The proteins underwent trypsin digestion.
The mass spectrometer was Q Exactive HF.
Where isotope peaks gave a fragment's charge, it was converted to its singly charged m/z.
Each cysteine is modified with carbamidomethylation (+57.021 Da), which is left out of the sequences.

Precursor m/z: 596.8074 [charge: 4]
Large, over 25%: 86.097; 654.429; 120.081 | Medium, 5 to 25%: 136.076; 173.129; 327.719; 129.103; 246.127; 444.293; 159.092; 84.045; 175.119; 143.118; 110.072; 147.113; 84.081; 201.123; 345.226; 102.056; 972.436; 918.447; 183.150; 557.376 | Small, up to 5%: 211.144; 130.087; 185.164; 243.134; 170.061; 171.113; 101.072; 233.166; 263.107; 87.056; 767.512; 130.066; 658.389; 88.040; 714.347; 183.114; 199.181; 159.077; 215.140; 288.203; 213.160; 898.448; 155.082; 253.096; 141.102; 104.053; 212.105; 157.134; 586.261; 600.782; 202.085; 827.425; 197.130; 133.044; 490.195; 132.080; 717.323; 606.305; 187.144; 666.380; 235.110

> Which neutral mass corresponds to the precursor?
The neutral mass is 2383.200 Da, from (m/z − 1.00728) × 4.

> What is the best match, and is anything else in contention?
FSHDVSELGLDGSSGELPLVGIR (high)

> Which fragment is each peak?
84.05  imm E-H2O
86.10  imm L/I
88.04  imm D
102.06  imm E
110.07  imm H
120.08  imm F
143.12  int(LG-CO)
171.11  int(LG)
175.12  y1+
183.15  int(LP-CO)
185.16  int(LV-CO)
211.14  int(LP)
213.16  int(LV)
215.14  int(EL-CO)
235.11  b2+
243.13  int(EL)
253.10  int(HD)
288.20  y2+
327.72  y6++
345.23  y3+
444.29  y4+
557.38  y5+
586.26  b5+
600.78  b11++
654.43  y6+
767.51  y7+
972.44  b9+

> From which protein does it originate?
Protein disulfide-isomerase (pdia3, A0A8M1NXI0), residues 297 to 319.